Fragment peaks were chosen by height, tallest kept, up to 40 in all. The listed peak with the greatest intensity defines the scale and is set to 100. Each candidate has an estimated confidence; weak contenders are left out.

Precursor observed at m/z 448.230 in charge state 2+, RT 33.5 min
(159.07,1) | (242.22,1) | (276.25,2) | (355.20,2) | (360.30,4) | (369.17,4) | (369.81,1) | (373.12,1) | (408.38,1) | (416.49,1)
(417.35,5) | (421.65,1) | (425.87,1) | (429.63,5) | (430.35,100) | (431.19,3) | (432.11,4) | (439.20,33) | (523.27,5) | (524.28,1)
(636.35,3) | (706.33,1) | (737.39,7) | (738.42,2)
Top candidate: GTTIDFNK (secure, 99%)
Modifications: none
Theoretical neutral mass: 894.4447 Da
Bond coverage: 3 of 7
Protein's organism: Clostridioides difficile
Annotation:
  360.30 y6-H2O++
  369.17 y6++
  439.20 precursor-H2O++
  523.27 y4+
  524.28 y4+ isotope
  636.35 y5+
  737.39 y6+
  738.42 y6+ isotope

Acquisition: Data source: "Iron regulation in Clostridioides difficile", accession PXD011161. The sample was prepared from Clostridioides difficile 050-P50-2011. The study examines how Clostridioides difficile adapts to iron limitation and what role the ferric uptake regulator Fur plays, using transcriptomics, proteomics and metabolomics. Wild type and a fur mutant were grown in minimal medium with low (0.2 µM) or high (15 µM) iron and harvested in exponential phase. Conditions of this sample: material: cells (cytoplasmic proteome); genotype: wild type; treatment: high iron; dose: 15 µM iron; time: exponential growth phase; medium: Clostridium difficile minimal medium (CDMM). Proteolysis was carried out with trypsin. Setup: LTQ Orbitrap Elite, CID. Fragment masses are of low resolution, good to about 0.5 m/z.